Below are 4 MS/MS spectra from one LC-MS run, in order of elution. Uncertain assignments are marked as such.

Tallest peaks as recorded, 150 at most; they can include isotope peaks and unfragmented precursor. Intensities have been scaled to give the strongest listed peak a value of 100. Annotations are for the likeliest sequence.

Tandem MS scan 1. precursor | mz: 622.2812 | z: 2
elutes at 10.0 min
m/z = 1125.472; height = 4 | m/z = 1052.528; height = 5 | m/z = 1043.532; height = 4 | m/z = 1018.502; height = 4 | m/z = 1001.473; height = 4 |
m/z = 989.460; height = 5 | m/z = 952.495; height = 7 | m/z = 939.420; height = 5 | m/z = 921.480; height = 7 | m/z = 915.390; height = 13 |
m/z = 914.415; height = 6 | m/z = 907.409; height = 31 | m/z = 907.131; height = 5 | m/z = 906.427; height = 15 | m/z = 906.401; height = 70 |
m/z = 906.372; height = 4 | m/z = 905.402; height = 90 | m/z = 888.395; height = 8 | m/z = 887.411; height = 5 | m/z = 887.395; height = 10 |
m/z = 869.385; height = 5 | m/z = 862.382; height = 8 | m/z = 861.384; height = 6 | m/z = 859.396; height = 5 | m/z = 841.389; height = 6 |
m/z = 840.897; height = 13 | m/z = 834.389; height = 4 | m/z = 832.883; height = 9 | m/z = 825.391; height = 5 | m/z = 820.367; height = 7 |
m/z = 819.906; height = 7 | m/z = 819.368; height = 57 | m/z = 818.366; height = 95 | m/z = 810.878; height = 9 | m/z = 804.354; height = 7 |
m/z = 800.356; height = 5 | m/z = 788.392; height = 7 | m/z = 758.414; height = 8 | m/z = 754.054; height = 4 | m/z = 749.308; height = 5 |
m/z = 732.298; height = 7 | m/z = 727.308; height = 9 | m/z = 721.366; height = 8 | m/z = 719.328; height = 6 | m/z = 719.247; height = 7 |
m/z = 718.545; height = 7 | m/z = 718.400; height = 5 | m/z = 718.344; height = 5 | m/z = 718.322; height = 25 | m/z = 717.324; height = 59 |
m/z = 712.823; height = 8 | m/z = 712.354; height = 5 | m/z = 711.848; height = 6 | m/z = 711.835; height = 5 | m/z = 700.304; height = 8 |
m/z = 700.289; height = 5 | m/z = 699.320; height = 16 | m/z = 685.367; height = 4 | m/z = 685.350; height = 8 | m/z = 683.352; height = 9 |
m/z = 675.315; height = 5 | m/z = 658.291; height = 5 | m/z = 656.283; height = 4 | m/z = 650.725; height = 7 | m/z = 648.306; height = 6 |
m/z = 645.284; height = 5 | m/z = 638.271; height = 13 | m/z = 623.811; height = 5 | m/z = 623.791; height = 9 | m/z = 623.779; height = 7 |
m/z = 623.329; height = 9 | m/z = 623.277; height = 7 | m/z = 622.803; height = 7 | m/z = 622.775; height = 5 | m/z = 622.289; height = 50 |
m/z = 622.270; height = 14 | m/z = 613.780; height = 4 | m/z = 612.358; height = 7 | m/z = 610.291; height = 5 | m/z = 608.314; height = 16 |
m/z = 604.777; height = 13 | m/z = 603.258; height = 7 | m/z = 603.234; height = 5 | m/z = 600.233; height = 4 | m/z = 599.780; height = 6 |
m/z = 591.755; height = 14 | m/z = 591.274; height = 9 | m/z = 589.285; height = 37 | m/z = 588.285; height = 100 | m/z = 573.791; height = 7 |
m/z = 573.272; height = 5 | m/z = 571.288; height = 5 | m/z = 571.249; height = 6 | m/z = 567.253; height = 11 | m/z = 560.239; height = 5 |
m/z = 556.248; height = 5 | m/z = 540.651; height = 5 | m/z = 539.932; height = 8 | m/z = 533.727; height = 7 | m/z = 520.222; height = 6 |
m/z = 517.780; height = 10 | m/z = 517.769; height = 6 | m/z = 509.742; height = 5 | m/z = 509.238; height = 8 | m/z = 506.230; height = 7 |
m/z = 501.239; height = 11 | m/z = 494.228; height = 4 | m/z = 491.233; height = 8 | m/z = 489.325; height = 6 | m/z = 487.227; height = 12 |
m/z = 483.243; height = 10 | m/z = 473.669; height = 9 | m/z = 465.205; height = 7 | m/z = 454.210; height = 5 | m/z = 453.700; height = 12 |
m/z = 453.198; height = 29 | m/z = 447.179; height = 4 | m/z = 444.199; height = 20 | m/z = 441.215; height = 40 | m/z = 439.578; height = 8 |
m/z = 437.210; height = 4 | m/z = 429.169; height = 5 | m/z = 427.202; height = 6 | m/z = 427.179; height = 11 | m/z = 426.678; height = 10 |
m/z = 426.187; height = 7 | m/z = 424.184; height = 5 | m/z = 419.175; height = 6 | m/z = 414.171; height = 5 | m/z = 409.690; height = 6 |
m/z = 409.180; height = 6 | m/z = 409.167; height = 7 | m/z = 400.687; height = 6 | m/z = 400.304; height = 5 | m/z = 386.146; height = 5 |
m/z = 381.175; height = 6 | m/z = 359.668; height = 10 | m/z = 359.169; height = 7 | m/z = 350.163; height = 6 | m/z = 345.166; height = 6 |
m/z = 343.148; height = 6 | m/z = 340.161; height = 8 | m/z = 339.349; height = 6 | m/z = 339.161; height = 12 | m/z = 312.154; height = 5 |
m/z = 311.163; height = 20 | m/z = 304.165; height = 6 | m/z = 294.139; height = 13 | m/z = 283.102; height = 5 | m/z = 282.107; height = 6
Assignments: 304.165 y2, 441.215 y3, 588.285 y4, 717.324 y5, 359.169 y5++, 818.366 y6, 409.690 y6++, 905.402 y7, 453.198 y7++, 1018.502 y8, 339.161 b3, 426.187 b4, 656.283 b6, 424.184 y3-NH3, 571.249 y4-NH3, 699.320 y5-H2O, 700.304 y5-NH3, 350.163 y5-H2O++, 800.356 y6-H2O, 400.687 y6-H2O++, 887.395 y7-H2O, 444.199 y7-H2O++, 1001.473 y8-NH3, 501.239 y8-NH3++, 409.167 b4-NH3, 509.238 b5-H2O, 638.271 b6-H2O, 311.163 a3, 613.780 prec-NH3++, 414.171 int. EFH, 453.700 y7++ 13C, 589.285 y4 13C, 718.322 y5 13C, 819.368 y6 13C, 820.367 y6 13C2, 888.395 y7-H2O 13C, 906.401 y7 13C, 907.409 y7 13C2
Suggested sequence: [Glu->pyro-Glu]-ENISTEFHER - 75%

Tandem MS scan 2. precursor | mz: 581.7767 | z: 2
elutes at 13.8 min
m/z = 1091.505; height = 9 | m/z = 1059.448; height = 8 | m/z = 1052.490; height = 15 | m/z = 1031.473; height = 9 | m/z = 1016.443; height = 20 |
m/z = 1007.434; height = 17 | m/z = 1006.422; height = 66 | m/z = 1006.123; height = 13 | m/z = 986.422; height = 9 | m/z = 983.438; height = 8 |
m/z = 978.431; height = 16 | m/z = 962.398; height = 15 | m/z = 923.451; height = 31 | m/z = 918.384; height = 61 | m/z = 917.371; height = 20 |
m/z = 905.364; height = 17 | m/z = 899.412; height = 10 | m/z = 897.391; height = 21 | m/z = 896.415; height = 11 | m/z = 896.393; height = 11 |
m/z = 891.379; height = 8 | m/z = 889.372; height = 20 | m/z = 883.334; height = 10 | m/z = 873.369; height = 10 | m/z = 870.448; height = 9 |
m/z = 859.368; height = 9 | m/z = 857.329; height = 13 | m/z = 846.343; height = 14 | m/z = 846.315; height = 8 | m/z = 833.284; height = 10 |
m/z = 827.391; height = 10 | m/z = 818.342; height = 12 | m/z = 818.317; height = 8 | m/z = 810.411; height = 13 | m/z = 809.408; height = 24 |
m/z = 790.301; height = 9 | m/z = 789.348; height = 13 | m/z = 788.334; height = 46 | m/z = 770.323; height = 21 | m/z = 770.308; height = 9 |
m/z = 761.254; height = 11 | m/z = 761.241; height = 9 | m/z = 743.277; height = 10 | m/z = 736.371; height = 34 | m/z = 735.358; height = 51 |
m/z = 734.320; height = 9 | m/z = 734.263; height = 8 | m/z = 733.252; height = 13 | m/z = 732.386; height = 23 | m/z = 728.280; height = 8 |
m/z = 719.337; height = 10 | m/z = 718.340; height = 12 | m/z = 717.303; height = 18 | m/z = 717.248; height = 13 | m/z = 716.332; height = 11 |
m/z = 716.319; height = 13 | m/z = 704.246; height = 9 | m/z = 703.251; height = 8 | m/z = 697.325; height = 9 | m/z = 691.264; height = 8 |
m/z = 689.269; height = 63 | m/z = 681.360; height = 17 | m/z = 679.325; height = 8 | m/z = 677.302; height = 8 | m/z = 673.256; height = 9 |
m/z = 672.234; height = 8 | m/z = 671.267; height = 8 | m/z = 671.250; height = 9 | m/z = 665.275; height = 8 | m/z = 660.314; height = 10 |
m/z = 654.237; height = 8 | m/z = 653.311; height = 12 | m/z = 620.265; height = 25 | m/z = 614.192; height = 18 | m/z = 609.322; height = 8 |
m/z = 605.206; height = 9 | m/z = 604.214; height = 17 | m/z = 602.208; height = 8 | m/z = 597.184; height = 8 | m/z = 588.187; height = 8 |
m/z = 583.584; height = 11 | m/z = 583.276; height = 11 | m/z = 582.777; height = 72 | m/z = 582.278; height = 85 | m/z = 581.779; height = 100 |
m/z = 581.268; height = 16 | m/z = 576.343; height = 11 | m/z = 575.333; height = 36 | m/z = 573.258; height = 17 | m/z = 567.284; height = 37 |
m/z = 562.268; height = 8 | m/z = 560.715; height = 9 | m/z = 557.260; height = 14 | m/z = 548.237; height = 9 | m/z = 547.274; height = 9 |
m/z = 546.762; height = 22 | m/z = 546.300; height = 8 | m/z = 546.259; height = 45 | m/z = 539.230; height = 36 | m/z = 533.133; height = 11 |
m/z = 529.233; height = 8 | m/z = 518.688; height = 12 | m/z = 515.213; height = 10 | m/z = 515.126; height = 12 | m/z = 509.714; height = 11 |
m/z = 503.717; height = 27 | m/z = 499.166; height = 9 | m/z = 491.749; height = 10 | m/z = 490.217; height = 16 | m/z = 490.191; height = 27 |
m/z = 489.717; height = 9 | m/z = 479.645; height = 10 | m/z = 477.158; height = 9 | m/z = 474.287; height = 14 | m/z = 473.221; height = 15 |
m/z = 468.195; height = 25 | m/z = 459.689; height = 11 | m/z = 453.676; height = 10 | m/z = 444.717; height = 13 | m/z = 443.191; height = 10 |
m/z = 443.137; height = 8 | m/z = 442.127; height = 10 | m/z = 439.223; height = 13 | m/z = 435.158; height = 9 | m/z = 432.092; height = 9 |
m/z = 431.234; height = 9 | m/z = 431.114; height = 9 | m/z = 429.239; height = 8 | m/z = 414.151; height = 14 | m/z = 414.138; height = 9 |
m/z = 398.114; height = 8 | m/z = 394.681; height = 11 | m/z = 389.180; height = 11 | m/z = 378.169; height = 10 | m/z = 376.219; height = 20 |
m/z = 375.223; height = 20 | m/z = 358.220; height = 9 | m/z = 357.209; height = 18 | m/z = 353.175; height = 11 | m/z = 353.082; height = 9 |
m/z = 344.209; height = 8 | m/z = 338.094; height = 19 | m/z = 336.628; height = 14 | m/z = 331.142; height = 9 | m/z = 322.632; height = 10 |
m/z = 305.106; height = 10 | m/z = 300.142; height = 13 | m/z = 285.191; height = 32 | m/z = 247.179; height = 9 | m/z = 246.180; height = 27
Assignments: 246.180 y2, 375.223 y3, 474.287 y4, 575.333 y5, 735.358 y6, 978.431 y8, 489.717 y8++, 1091.505 y9, 546.259 y9++, 689.269 b6, 788.334 b7, 917.371 b8, 1016.443 b9, 357.209 y3-H2O, 718.340 y6-NH3, 671.250 b6-H2O, 770.323 b7-H2O, 573.258 prec-NH3++, 581.779 prec++, 490.191 int. C[Carbamidomethyl]TVE, 546.762 y9++ 13C, 582.278 prec++ 13C, 582.777 prec++ 13C2, 583.276 prec++ 13C3
Suggested sequence: ALT[Dehydrated]C[Carbamidomethyl]C[Carbamidomethyl]TVEVK - 90%
Formula: C48H83N13O16S2; Error: -11.5 ppm

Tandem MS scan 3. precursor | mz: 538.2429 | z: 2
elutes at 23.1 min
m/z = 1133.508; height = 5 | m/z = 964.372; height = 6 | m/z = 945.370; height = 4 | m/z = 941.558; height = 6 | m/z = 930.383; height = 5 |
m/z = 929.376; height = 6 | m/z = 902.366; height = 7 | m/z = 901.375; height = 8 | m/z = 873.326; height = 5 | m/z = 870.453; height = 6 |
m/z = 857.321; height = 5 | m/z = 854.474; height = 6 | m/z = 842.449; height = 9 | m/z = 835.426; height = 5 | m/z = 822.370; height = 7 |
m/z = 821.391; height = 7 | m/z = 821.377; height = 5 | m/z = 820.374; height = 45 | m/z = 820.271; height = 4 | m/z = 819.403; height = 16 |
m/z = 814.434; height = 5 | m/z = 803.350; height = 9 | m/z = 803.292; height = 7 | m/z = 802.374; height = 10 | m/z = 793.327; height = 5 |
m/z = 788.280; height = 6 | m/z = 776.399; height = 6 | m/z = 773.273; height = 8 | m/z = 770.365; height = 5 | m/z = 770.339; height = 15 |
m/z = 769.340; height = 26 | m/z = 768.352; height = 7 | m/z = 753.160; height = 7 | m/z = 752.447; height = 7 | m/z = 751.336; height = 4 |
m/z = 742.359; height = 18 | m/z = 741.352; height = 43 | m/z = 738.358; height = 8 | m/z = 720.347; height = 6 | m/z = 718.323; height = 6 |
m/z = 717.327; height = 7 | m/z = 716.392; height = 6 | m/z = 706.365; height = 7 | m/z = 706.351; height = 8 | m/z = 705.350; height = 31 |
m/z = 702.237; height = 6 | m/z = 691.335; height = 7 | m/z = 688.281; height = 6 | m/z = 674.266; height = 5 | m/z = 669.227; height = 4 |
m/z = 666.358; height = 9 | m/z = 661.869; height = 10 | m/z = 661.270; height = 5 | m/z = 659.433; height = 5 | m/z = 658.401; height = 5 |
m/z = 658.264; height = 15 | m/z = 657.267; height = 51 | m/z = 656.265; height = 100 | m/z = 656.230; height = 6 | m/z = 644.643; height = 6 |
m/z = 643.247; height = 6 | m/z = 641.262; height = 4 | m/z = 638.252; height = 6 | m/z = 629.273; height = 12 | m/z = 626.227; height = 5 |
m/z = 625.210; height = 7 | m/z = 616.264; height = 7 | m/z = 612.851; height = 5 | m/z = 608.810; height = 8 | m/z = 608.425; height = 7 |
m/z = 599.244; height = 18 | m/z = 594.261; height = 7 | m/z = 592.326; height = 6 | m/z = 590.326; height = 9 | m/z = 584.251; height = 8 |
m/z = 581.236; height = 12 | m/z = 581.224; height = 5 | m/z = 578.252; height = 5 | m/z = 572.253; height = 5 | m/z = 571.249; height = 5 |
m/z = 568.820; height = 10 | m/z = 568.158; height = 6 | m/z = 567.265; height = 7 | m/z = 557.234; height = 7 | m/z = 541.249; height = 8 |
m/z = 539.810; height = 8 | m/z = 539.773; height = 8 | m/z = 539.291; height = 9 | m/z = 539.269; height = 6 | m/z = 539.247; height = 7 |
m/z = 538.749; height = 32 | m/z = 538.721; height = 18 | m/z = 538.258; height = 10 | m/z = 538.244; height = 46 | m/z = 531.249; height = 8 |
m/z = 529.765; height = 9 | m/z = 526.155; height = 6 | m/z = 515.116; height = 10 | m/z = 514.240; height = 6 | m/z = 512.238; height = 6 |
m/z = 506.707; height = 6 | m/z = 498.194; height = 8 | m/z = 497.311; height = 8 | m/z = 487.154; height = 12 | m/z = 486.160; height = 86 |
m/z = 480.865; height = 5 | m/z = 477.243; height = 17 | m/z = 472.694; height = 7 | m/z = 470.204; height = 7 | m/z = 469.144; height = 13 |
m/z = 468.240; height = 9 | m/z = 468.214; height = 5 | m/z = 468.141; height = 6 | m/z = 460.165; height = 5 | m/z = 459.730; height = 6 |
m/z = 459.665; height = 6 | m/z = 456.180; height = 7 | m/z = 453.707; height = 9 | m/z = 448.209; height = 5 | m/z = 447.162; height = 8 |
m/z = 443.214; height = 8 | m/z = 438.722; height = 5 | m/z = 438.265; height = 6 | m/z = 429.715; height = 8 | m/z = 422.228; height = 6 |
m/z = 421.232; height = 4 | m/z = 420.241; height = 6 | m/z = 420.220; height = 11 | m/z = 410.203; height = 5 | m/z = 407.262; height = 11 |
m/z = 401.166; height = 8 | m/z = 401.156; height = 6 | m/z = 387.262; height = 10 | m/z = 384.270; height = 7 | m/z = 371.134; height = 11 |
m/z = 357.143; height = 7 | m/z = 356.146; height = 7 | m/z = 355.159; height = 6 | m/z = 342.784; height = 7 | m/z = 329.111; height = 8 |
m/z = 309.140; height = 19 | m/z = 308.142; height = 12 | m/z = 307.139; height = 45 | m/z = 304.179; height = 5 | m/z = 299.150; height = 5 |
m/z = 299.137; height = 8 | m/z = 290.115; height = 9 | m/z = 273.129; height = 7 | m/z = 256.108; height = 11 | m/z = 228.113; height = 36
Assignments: 307.139 y2, 420.220 y3, 477.243 y4, 590.326 y5, 705.350 y6, 819.403 y7, 410.203 y7++, 371.134 b3, 486.160 b4, 599.244 b5, 656.265 b6, 769.340 b7, 929.376 b8, 290.115 y2-NH3, 802.374 y7-NH3, 468.141 b4-H2O, 581.236 b5-H2O, 638.252 b6-H2O, 751.336 b7-H2O, 571.249 a5, 741.352 a7, 901.375 a8, 538.244 prec++, 308.142 y2 13C, 538.749 prec++ 13C, 539.247 prec++ 13C2, 657.267 b6 13C, 658.264 b6 13C2, 706.351 y6 13C, 742.359 a7 13C, 770.339 b7 13C, 930.383 b8 13C
Suggested sequence: C[Pyro-carbamidomethyl]LNDIGIC[Carbamidomethyl]K - 75%

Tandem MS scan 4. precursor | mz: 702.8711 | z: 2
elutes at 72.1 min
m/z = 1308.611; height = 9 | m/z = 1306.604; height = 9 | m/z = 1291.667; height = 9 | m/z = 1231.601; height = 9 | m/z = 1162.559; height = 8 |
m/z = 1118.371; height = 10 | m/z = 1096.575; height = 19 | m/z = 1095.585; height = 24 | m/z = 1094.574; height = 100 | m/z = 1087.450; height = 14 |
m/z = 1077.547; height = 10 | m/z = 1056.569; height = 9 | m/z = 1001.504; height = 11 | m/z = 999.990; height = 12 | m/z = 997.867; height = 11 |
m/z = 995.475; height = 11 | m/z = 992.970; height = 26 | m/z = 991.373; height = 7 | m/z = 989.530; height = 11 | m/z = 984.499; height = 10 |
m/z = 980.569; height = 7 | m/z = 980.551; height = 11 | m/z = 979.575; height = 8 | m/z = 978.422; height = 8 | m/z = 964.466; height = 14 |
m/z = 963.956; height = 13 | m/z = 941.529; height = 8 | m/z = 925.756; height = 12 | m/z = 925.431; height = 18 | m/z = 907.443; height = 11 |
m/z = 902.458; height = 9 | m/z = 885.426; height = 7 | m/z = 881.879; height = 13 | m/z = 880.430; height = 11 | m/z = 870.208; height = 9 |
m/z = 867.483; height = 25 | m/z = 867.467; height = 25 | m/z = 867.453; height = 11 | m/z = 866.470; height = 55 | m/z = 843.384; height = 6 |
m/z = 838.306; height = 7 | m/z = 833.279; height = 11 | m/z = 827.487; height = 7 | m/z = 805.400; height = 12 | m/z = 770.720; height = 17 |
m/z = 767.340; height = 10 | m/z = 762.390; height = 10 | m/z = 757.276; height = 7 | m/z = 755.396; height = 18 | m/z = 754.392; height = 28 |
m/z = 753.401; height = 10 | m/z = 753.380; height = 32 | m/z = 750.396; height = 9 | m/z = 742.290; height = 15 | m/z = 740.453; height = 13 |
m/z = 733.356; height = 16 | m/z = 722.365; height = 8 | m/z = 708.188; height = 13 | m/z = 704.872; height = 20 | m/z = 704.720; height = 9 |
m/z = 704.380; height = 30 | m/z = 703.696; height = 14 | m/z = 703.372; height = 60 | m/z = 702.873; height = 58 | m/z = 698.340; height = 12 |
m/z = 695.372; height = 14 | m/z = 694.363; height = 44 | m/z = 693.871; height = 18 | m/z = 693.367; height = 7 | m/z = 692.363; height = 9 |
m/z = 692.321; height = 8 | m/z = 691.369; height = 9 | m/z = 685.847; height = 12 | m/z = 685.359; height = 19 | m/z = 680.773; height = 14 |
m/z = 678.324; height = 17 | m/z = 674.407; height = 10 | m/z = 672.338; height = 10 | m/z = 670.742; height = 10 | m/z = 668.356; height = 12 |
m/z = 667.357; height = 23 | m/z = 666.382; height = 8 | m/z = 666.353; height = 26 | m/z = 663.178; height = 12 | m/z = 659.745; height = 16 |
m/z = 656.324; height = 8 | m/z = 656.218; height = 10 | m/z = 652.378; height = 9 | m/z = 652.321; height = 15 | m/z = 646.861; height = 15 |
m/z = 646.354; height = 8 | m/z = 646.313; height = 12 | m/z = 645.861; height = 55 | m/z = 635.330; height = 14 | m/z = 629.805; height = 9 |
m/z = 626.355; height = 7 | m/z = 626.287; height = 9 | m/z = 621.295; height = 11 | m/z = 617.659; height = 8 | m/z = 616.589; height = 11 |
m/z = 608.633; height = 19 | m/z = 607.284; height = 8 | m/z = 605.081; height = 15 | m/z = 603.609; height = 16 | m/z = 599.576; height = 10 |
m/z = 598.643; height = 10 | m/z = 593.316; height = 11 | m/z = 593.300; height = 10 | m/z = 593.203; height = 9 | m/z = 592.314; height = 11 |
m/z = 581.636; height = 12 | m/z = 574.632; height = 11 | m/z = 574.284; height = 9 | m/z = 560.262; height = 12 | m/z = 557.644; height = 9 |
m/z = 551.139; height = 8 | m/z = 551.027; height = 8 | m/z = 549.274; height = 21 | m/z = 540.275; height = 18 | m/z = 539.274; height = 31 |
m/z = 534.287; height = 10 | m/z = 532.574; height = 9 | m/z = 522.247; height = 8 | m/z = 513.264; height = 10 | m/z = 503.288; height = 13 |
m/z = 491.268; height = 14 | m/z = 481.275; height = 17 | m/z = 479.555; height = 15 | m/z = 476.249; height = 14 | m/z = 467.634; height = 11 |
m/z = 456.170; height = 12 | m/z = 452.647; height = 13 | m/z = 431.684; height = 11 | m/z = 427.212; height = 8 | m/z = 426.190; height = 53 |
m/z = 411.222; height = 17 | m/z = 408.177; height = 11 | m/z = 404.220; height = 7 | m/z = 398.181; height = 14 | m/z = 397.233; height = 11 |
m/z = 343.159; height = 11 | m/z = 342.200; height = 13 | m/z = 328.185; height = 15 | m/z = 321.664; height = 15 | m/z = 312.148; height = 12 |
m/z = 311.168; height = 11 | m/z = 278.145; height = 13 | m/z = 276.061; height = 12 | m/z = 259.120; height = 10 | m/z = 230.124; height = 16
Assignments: 404.220 y3, 503.288 y4, 666.353 y5, 753.401 y6, 866.470 y7, 1094.574 y9, 645.861 y11++, 311.168 b3, 426.190 b4, 539.274 b5, 652.378 b6, 902.458 b8, 1001.504 b9, 481.275 y8-H2O++, 1077.547 y9-NH3, 408.177 b4-H2O, 522.247 b5-NH3, 635.330 b6-NH3, 722.365 b7-NH3, 885.426 b8-NH3, 984.499 b9-NH3, 693.871 prec-H2O++, 694.363 prec-NH3++, 702.873 prec++, 328.185 int. VDI, 342.200 int. DIL, 540.275 b5 13C, 667.357 y5 13C, 668.356 y5 13C2, 703.372 prec++ 13C, 867.467 y7 13C, 1095.585 y9 13C
Suggested sequence: NPVDILSYVAWK - 99%
Formula: C67H101N15O18; Error: -12.3 ppm

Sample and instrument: Sample conditions: organism: Macaca fascicularis; material: sperm. Digestion: trypsin. The instrument used was timsTOF Pro.